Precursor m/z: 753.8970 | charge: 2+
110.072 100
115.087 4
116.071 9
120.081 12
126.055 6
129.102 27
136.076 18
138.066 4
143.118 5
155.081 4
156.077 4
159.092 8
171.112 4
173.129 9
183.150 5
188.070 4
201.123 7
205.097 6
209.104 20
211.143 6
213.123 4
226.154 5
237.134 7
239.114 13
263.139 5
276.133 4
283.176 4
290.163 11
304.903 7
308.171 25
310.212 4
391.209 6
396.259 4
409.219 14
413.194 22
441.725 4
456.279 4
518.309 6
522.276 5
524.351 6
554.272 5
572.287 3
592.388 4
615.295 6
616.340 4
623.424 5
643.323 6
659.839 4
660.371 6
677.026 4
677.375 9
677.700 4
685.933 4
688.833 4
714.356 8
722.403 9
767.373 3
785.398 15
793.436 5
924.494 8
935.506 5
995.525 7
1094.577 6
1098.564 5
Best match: AVHTYAAAPLVHAW - near certain
Mods: none; Elemental formula: C72H103N19O17; Mass error: +1.0 ppm; Bonds covered: 12 of 13; Source protein: Uncharacterized protein (HERILL_LOCUS5724, A0A7R8UKS9); Neutral mass: 1505.779 Da; Residues whose order the peaks leave open: A1-V2
Peak assignments:
110.072 100 imm(H)
115.087 4 n/a
116.071 9 n/a
120.081 12 n/a
126.055 6 n/a
129.102 27 n/a
136.076 18 imm(Y)
138.066 4 n/a
143.118 5 a2
155.081 4 n/a
156.077 4 n/a
159.092 8 imm(W)
171.112 4 b2
173.129 9 n/a
183.150 5 internal PL-CO
188.070 4 n/a
201.123 7 n/a
205.097 6 y1
209.104 20 internal HA
211.143 6 internal PL
213.123 4 n/a
226.154 5 n/a
237.134 7 internal VH
239.114 13 internal HT
263.139 5 n/a
276.133 4 y2
283.176 4 n/a
290.163 11 b3-H2O
304.903 7 n/a
308.171 25 b3
310.212 4 internal PLV
391.209 6 b4-H2O
396.259 4 n/a
409.219 14 b4
413.194 22 y3
441.725 4 b9++
456.279 4 n/a
518.309 6 internal PLVHA
522.276 5 n/a
524.351 6 n/a
554.272 5 b5-H2O
572.287 3 b5
592.388 4 n/a
615.295 6 n/a
616.340 4 b12++
623.424 5 n/a
643.323 6 b6
659.839 4 y12-H2O++
660.371 6 n/a
677.026 4 n/a
677.375 9 n/a
677.700 4 n/a
685.933 4 n/a
688.833 4 n/a
714.356 8 b7
722.403 9 y6
767.373 3 b8-H2O
785.398 15 b8
793.436 5 y7
924.494 8 n/a
935.506 5 y9
995.525 7 b10
1094.577 6 n/a
1098.564 5 y10

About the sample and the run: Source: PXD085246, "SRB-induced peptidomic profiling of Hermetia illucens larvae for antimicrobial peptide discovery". Derived from Hermetia illucens. The sample: material: whole larvae; time: fifth-instar larvae, 24 h after challenge; treatment: untreated control; extract: 8 M urea lysate, ultrafiltration filtrate (peptides). The spectra come from peptides that were not subjected to protease digestion. Instrument and fragmentation method: Q Exactive HF-X, HCD.